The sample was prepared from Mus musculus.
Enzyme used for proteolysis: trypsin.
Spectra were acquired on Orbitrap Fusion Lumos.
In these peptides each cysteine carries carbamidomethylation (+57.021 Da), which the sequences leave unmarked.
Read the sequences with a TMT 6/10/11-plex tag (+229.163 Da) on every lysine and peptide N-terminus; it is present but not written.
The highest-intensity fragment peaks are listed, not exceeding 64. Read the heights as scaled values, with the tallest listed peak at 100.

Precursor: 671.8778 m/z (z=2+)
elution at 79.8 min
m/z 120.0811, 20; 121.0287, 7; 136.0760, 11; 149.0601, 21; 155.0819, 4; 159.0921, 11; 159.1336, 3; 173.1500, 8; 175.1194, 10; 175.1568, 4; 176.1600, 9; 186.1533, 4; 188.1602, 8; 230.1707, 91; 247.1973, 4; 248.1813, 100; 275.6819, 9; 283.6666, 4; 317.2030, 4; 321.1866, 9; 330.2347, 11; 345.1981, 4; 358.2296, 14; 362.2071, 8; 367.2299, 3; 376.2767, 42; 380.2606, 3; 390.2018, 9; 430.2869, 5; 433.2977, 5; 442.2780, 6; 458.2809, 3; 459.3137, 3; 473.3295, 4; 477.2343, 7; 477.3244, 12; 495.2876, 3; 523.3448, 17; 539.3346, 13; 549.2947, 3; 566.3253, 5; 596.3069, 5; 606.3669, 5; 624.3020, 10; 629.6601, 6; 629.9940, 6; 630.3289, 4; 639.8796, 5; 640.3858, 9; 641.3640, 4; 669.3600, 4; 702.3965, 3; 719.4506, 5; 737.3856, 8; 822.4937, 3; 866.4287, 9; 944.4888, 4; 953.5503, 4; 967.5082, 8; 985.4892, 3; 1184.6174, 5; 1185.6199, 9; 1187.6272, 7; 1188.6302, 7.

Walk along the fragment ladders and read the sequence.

Precursor: m/z 671.8778; charge: 2+; neutral mass: 1341.741 Da.

The y-ion series, read from the C-terminus, with a start of 19.018 (water plus a proton):
y1 376.2767: +357.2589 = K(+229.16)
y2 477.3244: +101.0477 = T
y3 606.3669: +129.0425 = E
y4 719.4506: +113.0837 = L/I
y6 953.5503: +234.0997 = a gap consistent with A + Y, or F + S, or H + P
Beyond the last y ion, up to the whole peptide (MH+): 389.20 = C(+57.02) with the terminal +229.16

The b ions, taken from the N-terminus, build up from a proton (1.007):
b1 390.2018: +389.1945 = C(+57.02) with the terminal +229.16
b2 477.2343: +87.0325 = S
b3 624.3020: +147.0677 = F
b4 737.3856: +113.0836 = L/I
b5 866.4287: +129.0431 = E
MH+ - H2O - last b ion: 458.31 = a gap consistent with K(+229.16) + T

Sequence matched: CSFLETK (theoretical mass 1341.737 Da). The masses do not tell L from I, so that choice is not read from the ladders.

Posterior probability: 99%
Labelled peaks: 120.0811 = imm(F), 230.1707 = intact tag, 362.2071 = a1, 376.2767 = y1, 390.2018 = b1, 459.3137 = y2-H2O, 477.2343 = b2, 477.3244 = y2, 596.3069 = a3, 606.3669 = y3, 624.3020 = b3, 719.4506 = y4, 737.3856 = b4, 866.4287 = b5, 953.5503 = y6